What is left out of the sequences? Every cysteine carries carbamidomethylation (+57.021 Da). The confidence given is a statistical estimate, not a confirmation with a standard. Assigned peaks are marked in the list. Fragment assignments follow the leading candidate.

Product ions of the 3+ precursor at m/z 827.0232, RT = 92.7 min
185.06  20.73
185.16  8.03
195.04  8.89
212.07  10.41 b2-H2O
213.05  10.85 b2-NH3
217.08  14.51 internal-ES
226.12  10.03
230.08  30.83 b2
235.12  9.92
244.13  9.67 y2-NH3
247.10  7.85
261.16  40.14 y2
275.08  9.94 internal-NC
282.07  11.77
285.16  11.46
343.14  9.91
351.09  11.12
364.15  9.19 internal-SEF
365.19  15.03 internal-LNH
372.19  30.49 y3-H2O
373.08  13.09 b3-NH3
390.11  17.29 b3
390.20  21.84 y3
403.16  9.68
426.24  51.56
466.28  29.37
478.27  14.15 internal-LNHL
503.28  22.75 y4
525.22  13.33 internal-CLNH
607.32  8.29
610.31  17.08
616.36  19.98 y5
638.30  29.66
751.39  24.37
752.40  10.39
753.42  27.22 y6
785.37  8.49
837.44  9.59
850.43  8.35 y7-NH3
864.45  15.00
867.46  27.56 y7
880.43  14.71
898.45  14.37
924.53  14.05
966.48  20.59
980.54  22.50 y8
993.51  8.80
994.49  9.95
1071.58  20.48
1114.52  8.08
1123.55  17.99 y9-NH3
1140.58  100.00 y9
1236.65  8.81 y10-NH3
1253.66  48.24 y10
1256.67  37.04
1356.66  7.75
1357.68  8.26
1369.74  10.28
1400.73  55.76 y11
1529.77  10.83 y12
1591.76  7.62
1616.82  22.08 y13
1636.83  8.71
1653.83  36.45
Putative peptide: DNCNDDESEFLCLNHLIENK - almost certain
Error: +2.0 ppm
From protein: Uncharacterized protein (g.14322, A0A1B6EY59)
Position in protein: 172-191
Observed mass: 2478.048 Da
Order taken from the database: D1-N2, N4-E7, N19-K20
Probable co-eluting peptide: GNIIGQFTANVLPPGR (2+), giving 285.16 is b3 | 426.24 is y4 | 924.53 is y9 | 1071.58 is y10 | 1256.67 is y12

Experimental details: Recorded for this sample: organism: Cuerna striata; material: spermatostyles (pooled from several males); extract: SDS-PAGE gel slice, in-gel tryptic digest; fraction: gel slice 3. Proteins were proteolysed with trypsin. Analysis was carried out on Orbitrap Fusion Lumos.